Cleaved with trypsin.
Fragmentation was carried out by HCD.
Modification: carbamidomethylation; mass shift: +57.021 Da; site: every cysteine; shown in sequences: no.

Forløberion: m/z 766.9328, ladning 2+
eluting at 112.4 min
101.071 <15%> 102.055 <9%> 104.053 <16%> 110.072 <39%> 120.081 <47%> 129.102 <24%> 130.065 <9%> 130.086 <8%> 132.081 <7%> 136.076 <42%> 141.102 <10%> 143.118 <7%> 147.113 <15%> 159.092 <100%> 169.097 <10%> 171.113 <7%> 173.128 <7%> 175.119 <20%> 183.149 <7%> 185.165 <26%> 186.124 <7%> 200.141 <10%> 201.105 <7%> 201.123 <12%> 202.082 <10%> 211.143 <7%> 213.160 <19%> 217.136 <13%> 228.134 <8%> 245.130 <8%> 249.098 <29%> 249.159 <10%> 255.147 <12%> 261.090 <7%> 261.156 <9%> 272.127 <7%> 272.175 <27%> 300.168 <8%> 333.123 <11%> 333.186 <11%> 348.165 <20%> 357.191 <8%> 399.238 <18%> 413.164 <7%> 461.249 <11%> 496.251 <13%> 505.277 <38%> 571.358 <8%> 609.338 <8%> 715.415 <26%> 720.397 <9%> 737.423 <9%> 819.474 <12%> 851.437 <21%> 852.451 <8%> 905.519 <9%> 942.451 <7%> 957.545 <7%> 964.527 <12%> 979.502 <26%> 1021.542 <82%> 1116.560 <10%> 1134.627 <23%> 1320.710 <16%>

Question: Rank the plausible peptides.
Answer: LVWLGLNQLYSAR (0.95)

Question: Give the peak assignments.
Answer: 159.09 immonium W | 1021.54 y9 | 136.08 immonium Y | 185.17 a2 | 1134.63 y10 | 851.44 y7 | 175.12 y1 | 213.16 b2 | 399.24 b3 | 1320.71 y11 | 101.07 immonium Q | 496.25 y4 | 964.53 y8 | 333.19 y3 | 609.34 y5 | 357.19 int(WLG)

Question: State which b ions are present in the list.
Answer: b2 and b3.

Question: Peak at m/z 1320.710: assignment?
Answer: For m/z 1320.710, the assignment is y11: the last 11 residues (WLGLNQLYSAR), charge 1+.